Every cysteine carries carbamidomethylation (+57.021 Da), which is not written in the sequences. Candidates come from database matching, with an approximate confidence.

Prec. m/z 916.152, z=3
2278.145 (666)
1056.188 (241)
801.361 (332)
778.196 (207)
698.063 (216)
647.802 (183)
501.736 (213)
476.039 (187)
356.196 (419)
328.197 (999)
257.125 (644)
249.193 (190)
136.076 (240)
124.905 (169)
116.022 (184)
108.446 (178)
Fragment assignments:
257.125  b3
328.197  a4
356.196  b4
2278.145  y21
Ranking:
  AANVISANNM[Oxidation]KPESQLLEAIAASLFK (prob. 60%)
  something else (prob. 40%)
Observed mass: 2745.434 Da

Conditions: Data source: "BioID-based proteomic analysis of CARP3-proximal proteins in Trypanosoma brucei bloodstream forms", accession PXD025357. Sample organism: Trypanosoma brucei. The protease used was trypsin. The instrument was Q Exactive. The peak lists were processed by MaxQuant, which moves fragments of known charge to their 1+ m/z.